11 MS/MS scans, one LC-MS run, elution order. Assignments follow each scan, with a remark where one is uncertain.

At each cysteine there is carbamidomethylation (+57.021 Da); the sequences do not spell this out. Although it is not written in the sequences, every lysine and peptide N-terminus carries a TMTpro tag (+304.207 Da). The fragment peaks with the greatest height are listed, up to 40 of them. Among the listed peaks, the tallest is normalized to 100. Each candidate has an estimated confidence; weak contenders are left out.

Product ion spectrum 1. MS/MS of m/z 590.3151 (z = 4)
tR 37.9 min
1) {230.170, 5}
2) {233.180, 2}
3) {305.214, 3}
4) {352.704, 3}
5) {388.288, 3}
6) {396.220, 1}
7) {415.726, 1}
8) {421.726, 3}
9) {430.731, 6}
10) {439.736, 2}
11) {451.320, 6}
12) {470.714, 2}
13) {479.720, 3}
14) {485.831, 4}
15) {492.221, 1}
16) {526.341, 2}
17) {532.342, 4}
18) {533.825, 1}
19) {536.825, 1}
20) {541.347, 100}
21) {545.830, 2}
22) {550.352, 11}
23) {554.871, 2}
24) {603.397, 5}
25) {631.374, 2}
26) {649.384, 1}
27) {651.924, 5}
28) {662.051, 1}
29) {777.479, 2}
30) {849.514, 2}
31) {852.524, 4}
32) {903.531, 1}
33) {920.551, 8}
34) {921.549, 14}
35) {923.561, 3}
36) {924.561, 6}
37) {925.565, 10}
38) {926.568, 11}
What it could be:
1. S[Phospho]RSSSS[Phospho]PPPKQK - less likely
2. SRSS[Phospho]SS[Phospho]PPPKQK - less likely
3. SRS[Phospho]SSS[Phospho]PPPKQK - less likely
Fragment assignments, assuming the first: 305.214: whole tag; 352.704: b4-H3PO4^2; 396.220: b5-H3PO4^2; 451.320: y1; 479.720: b6-H3PO4^2; 554.871: y4^2; 603.397: y5^2; 651.924: y6^2

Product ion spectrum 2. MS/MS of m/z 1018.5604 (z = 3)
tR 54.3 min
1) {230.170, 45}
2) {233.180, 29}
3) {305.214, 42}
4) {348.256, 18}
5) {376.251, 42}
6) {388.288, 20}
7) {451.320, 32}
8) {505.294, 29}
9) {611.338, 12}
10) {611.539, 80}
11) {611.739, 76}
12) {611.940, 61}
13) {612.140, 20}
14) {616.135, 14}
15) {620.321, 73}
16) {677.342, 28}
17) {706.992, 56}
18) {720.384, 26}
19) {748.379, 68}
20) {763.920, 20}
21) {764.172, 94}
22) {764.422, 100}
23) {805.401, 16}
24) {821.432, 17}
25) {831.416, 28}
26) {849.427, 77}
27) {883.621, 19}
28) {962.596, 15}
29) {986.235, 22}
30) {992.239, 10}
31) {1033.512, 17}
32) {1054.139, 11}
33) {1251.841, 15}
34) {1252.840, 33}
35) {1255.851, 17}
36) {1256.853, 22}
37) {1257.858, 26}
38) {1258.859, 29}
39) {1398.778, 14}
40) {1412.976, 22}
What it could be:
1. AEDGATPSPSNET[Phospho]PKKK - more likely than not
2. AEDGATPSPS[Phospho]NETPKKK - less likely
Fragment assignments, assuming the first: 305.214: whole tag; 348.256: a1; 376.251: b1; 451.320: y1; 505.294: b2; 620.321: b3; 677.342: b4; 706.992: y4^2; 720.384: a5; 748.379: b5; 821.432: a6; 831.416: b6-H2O; 849.427: b6; 883.621: y2; 1033.512: b8; 1054.139: y11-H3PO4^2; 1412.976: y4

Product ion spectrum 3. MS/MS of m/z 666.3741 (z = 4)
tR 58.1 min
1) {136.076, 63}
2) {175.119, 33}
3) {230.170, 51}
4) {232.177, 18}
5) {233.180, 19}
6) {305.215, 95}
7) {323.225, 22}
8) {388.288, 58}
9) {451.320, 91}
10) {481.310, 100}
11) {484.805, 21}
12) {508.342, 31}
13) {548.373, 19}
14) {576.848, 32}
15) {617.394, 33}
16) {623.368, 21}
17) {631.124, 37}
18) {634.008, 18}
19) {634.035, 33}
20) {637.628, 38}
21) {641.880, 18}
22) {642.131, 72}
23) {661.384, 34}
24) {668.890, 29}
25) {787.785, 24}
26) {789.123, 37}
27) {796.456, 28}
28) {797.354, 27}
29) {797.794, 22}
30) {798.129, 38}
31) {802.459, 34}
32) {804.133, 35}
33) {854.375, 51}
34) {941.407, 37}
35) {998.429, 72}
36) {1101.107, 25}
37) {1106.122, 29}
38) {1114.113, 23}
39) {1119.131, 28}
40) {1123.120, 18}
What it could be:
1. SGKSPSPSPTS[Phospho]PGSLRK - more likely than not
2. SGKSPSPSPT[Phospho]SPGSLRK - less likely
3. SGKSPSPS[Phospho]PTSPGSLRK - less likely
Fragment assignments, assuming the first: 305.215: whole tag; 451.320: y1; 481.310: y6^2; 484.805: b4^2; 576.848: b6^2; 617.394: int(KSP); 641.880: p-H3PO4^4; 668.890: b8^2

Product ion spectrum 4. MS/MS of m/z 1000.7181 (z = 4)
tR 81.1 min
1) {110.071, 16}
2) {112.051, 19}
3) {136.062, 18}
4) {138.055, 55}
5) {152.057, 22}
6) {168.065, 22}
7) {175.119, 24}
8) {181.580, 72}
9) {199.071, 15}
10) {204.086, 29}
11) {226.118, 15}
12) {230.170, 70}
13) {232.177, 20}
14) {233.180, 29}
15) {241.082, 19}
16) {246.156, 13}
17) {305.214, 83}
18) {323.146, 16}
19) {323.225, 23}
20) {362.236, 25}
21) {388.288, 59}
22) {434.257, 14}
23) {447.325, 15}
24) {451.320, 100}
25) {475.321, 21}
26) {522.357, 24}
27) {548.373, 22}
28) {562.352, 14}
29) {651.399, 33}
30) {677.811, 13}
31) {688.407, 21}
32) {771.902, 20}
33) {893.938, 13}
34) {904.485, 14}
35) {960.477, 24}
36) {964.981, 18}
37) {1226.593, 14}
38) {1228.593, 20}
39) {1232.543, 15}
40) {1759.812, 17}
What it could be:
1. GLM[Oxidation]AGGRPEGQYS[Phospho]EDEDTDTDEYKEAK - about even
2. GLM[Oxidation]AGGRPEGQY[Phospho]SEDEDTDTDEYKEAK - about even
3. GLM[Oxidation]AGGRPEGQYSEDEDT[Phospho]DTDEYKEAK - less likely
Fragment assignments, assuming the first: 305.214: whole tag; 362.236: b1; 447.325: a2; 451.320: y1; 475.321: b2; 522.357: y2; 651.399: y3; 688.407: y6^2; 904.485: y10^2

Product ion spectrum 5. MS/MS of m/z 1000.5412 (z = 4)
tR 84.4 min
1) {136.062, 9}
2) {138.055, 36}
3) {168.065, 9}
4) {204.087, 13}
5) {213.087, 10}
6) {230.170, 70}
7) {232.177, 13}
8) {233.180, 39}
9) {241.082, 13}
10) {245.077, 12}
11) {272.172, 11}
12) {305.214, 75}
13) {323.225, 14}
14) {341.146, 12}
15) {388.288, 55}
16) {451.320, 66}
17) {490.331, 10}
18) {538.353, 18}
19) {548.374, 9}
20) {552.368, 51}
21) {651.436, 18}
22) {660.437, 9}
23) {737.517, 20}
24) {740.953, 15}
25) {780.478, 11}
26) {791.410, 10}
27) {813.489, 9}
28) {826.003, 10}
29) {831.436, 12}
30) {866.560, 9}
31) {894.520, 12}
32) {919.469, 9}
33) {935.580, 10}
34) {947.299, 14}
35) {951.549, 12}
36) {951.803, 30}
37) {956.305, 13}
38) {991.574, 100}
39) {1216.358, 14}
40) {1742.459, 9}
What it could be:
1. KES[Phospho]KEEETS[Phospho]IDVAGKPNEVTK - about even
2. KES[Phospho]KEEET[Phospho]SIDVAGKPNEVTK - about even
Fragment assignments, assuming the first: 305.214: whole tag; 341.146: int(PNE); 451.320: y1; 552.368: y2; 651.436: y3; 660.437: int(VAGK); 737.517: b1; 740.953: y8^2; 780.478: y4; 813.489: b6-H3PO4^2; 826.003: y10^2; 866.560: b2; 894.520: y5; 935.580: b3-H3PO4; 991.574: y6

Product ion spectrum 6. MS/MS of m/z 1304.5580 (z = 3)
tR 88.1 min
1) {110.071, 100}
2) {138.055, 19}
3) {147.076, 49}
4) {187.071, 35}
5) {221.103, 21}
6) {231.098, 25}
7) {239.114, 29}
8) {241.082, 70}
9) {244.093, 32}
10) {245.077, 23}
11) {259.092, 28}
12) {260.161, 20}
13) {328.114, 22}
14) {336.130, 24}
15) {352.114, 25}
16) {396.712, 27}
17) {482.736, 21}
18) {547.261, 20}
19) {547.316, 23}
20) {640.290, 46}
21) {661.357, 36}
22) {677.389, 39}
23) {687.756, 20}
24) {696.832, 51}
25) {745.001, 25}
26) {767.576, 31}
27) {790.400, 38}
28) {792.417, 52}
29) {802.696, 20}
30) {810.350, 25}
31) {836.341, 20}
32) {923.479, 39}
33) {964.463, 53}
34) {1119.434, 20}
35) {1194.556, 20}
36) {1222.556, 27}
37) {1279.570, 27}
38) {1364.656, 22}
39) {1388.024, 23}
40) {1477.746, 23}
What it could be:
1. TRDDGDEEGLLTHSEEELEHS[Phospho]QDTDADDGALQ - less likely
2. TRDDGDEEGLLTHS[Phospho]EEELEHSQDTDADDGALQ - less likely
3. TRDDGDEEGLLTHSEEELEHSQDT[Phospho]DADDGALQ - less likely
4. TRDDGDEEGLLT[Phospho]HSEEELEHSQDTDADDGALQ - less likely
Fragment assignments, assuming the first: 110.071: immonium H; 147.076: y1; 187.071: int(EG); 221.103: int(TH-H2O); 231.098: int(EE-CO); 239.114: int(TH); 241.082: int(EE-H2O); 244.093: int(QD); 245.077: int(DE); 259.092: int(EE); 260.161: y2; 396.712: b4^2; 482.736: b6^2; 547.261: b7^2; 640.290: b9^2; 677.389: b3; 696.832: b10^2; 792.417: b4; 964.463: b6; 1194.556: a8; 1222.556: b8; 1279.570: b9

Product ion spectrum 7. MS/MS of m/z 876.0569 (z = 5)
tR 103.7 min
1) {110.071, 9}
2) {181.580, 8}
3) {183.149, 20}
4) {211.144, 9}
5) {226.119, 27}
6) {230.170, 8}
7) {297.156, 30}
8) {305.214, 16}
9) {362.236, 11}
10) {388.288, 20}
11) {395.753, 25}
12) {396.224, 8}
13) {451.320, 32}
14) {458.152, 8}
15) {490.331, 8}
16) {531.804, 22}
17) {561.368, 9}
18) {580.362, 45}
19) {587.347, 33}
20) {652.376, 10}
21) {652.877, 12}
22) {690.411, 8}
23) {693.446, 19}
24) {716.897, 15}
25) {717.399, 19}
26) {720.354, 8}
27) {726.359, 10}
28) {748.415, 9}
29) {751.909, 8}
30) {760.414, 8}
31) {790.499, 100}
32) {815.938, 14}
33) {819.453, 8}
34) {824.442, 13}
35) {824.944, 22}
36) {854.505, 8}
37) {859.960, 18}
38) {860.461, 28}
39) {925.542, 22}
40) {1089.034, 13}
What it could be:
1. GPGAPGLAHLQESQAGS[Phospho]DTDVEEGKAPQAVPLEK - about even
2. GPGAPGLAHLQESQAGSDT[Phospho]DVEEGKAPQAVPLEK - about even
Fragment assignments, assuming the first: 110.071: immonium H; 183.149: int(PL-CO); 211.144: int(PL); 226.119: int(PQ); 297.156: int(APQ); 305.214: whole tag; 362.236: b1; 395.753: y4^2; 396.224: int(PQAV); 451.320: y1; 490.331: int(GK); 531.804: b9^2; 561.368: int(GKA); 580.362: y2; 587.347: b4; 652.376: b11^2; 652.877: b11^2 isotope; 690.411: int(EGKA); 693.446: y3; 716.897: b12^2; 717.399: b12^2 isotope; 748.415: int(EEGK); 760.414: b13^2; 790.499: y4; 824.442: b14^2; 824.944: b14^2 isotope; 854.505: b7; 859.960: b15^2; 860.461: b15^2 isotope; 925.542: b8

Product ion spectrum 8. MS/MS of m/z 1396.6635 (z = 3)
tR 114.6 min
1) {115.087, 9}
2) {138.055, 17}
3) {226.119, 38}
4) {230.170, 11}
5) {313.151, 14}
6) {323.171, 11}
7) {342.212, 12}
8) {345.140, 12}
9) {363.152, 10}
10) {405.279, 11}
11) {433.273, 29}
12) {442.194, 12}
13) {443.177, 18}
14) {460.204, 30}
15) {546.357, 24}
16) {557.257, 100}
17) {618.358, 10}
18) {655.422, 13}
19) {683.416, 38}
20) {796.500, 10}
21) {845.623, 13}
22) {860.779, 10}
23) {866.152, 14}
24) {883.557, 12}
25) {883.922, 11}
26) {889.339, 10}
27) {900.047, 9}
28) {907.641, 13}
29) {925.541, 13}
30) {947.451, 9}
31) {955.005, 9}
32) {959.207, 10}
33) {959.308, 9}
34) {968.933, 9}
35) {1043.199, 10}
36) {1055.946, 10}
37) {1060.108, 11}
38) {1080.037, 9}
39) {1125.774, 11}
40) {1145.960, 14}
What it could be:
1. QLHLEGAS[Phospho]LELSDDDTESKTSDVNETQPPQSE - about even
2. QLHLEGASLELSDDDTESKTS[Phospho]DVNETQPPQSE - less likely
3. QLHLEGASLELSDDDTES[Phospho]KTSDVNETQPPQSE - less likely
4. QLHLEGASLELS[Phospho]DDDTESKTSDVNETQPPQSE - less likely
Fragment assignments, assuming the first: 226.119: int(QP); 313.151: int(PQS); 323.171: int(QPP); 342.212: b3^2; 345.140: y3-H2O; 363.152: y3; 405.279: a1; 433.273: b1; 442.194: y4-H2O; 443.177: y4-NH3; 460.204: y4; 546.357: b2; 557.257: y5; 618.358: b9-H3PO4^2; 655.422: a3; 683.416: b3; 796.500: b4; 925.541: b5

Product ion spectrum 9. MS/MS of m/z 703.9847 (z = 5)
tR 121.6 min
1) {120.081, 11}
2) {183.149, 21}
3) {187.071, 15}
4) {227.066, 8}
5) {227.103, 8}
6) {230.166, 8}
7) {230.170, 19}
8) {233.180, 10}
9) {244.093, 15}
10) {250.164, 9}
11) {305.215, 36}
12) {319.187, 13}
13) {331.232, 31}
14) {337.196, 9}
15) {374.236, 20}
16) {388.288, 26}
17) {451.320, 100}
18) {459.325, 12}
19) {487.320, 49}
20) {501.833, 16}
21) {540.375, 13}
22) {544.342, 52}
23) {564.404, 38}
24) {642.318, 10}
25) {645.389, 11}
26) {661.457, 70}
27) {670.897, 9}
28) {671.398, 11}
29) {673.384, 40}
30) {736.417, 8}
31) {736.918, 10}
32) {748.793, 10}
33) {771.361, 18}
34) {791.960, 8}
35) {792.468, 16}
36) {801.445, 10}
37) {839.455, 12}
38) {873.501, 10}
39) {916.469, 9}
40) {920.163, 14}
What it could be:
1. S[Phospho]LGEQDQMTLRPPEKVDLEPLK - highly likely
Modified residues: phosphorylation on S1 | Molecular formula: C133[13C]21H259N32[15N]6O49PS
Fragment assignments: 187.071: int(GE); 227.103: int(PE); 244.093: int(QD); 305.215: whole tag; 331.232: y3^2; 451.320: y1; 487.320: b2-H3PO4; 544.342: b3-H3PO4; 564.404: y2; 642.318: b3; 661.457: y3; 673.384: b4-H3PO4; 771.361: b4; 801.445: b5-H3PO4; 873.501: int(PEKVD); 916.469: b6-H3PO4

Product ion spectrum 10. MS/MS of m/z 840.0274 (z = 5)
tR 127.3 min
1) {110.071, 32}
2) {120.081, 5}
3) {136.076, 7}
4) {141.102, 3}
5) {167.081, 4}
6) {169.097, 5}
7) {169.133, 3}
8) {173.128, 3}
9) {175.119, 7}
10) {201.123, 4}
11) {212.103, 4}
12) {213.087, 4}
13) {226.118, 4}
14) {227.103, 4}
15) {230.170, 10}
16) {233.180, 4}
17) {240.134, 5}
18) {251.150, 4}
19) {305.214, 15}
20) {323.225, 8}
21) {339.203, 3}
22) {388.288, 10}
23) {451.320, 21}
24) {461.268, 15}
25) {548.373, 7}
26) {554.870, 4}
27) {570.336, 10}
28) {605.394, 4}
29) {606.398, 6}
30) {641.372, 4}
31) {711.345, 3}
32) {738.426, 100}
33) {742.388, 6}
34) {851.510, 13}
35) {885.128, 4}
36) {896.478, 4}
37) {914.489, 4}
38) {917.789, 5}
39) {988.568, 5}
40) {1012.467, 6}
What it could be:
1. SS[Phospho]PQLDPLRKS[Phospho]PTM[Oxidation]EQAVQTASAHLPAPAAVGR - about even
2. SS[Phospho]PQLDPLRKSPTM[Oxidation]EQAVQTAS[Phospho]AHLPAPAAVGR - less likely
3. S[Phospho]SPQLDPLRKS[Phospho]PTM[Oxidation]EQAVQTASAHLPAPAAVGR - less likely
4. SS[Phospho]PQLDPLRKSPTM[Oxidation]EQAVQT[Phospho]ASAHLPAPAAVGR - less likely
Fragment assignments, assuming the first: 110.071: immonium H; 141.102: int(PA-CO); 169.097: int(PA); 175.119: y1; 213.087: int(DP); 226.118: int(PQ); 240.134: int(APA); 251.150: int(HL); 305.214: whole tag; 339.203: int(PQL); 461.268: b2-H3PO4; 570.336: y6; 641.372: y7; 738.426: y8; 851.510: y9; 914.489: b6-H3PO4; 988.568: y10; 1012.467: b6

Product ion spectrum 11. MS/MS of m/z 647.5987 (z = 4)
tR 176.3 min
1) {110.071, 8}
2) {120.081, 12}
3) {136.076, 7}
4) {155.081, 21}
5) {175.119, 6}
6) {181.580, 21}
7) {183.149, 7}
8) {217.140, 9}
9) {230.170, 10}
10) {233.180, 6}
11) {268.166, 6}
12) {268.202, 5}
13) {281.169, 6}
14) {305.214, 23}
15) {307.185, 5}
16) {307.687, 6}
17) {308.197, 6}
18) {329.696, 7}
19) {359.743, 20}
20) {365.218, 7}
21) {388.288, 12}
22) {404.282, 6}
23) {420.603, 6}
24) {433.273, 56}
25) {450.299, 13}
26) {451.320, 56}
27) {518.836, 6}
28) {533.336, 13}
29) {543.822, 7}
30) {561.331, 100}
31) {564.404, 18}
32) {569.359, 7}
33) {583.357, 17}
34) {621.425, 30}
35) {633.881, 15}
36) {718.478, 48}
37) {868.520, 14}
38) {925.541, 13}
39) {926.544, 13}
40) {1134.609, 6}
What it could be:
1. QQPPLGPSS[Phospho]S[Phospho]LLSLPGLK - less likely
2. QQPPLGPSSS[Phospho]LLS[Phospho]LPGLK - less likely
3. QQPPLGPS[Phospho]SS[Phospho]LLSLPGLK - less likely
4. QQPPLGPSS[Phospho]SLLS[Phospho]LPGLK - less likely
Fragment assignments, assuming the first: 155.081: int(GP); 268.166: int(PLG); 305.214: whole tag; 308.197: int(PPL); 359.743: y4^2; 365.218: int(PPLG); 433.273: b1; 451.320: y1; 533.336: a2; 561.331: b2; 564.404: y2; 621.425: y3; 718.478: y4; 868.520: b5; 925.541: b6; 926.544: b6 isotope

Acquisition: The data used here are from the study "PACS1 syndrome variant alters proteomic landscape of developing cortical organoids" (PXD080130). The sample was prepared from Homo sapiens. Experimental condition: material: cortical organoids. Cleavage enzyme: trypsin. Acquisition details: instrument Orbitrap Fusion Lumos, fragmentation HCD.